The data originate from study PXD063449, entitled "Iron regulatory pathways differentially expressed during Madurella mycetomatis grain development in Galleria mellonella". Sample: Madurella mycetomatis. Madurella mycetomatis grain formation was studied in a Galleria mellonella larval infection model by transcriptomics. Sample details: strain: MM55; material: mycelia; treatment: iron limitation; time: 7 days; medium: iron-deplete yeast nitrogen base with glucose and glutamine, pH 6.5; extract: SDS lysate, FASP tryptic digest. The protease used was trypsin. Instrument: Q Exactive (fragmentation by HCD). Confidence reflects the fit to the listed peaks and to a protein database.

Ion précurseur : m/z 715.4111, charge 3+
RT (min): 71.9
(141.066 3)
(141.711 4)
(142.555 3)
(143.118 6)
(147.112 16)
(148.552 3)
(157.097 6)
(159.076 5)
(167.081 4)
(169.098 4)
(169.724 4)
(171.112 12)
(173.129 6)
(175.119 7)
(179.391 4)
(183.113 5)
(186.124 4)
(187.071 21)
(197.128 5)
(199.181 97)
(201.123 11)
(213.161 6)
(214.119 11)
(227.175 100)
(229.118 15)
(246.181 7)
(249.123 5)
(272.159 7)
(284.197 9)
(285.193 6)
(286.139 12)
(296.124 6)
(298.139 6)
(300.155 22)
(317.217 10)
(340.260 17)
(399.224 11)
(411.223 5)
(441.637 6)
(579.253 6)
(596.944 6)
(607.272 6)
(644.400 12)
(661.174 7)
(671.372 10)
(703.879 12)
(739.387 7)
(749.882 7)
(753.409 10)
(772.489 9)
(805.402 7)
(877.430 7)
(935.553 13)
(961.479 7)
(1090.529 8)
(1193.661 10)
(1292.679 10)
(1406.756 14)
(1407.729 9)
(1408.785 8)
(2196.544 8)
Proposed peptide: LLLLGEVGGVEEYKVIDAVK (confident, 99%)
Mods: none
Chemical formula: C99H166N22O30
Monoisotopic mass: 2143.2140 Da
Precursor error: -1.2 ppm
Explained intensity: 69%
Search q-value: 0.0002
From protein: ATP citrate synthase (MMYC01_202379, A0A175W850)
Protein positions: 263-282
Measured neutral mass: 2143.211 Da
Order not shown by the fragments: L4-E6, G8-V10, V15-D17
Explained peaks: y1 (147.112) | y2 (246.181) | y3 (317.217) | y6 (644.400) | y7 (772.489) | y8 (935.553) | y10 (1193.661) | y13 (1406.756) | y13^2 (703.879) | y14^2 (753.409) | b2 (227.175) | b3 (340.260) | a2 (199.181) | int LG-CO (143.118) | int VG (157.097) | int GE-CO (159.076) | int LG (171.112) | int GE (187.071) | int EV-CO (201.123) | int VI (213.161) | int VGG (214.119) | int EV (229.118) | int LLG (284.197) | int GEV (286.139) | int LGE (300.155) | int LGEV (399.224)